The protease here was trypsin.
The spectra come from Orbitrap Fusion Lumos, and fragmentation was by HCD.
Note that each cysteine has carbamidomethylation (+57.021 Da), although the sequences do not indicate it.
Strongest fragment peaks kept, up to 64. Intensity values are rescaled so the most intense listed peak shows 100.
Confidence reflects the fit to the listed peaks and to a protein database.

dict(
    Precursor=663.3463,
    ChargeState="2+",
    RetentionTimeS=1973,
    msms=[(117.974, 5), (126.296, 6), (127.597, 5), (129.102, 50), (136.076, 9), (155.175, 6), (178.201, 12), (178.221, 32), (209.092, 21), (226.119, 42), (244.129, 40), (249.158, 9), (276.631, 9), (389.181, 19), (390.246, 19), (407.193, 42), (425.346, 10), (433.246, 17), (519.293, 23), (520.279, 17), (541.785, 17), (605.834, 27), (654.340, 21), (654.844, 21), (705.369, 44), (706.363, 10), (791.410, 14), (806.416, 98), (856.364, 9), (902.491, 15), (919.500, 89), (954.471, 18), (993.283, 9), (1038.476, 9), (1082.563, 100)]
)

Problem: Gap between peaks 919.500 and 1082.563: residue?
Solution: The difference is 163.063, which corresponds to tyrosine (Y), residue mass 163.063.

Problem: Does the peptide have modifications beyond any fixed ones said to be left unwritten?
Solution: No, there is none to report.

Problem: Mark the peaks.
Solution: y3+ at 390.246, y4+ at 519.293, y5+ at 705.369, y6+ at 806.416, y7+ at 919.500, y8+ at 1082.563, y8++ at 541.785, y9++ at 605.834, b2+ at 244.129, b3+ at 407.193, b4+ at 520.279, y1-H2O+ at 129.102, b2-H2O+ at 226.119, b3-H2O+ at 389.181, prec-H2O++ at 654.340, imm. Y at 136.076, prec-H2O++ 13C at 654.844

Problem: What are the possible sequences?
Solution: DKYLTWESRK
Assignment confidence: 0.99

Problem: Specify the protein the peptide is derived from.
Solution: Ig-like domain-containing protein (H9H2V9), residues 274 to 283; the same sequence is also encoded elsewhere (other genes: 1).

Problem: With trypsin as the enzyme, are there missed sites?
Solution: 2 missed, following K2 and R9.

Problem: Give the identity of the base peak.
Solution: Peak m/z 1082.563 -> y8+: the last 8 residues (YLTWESRK), charge 1+.

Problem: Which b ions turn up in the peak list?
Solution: b2, b3 and b4.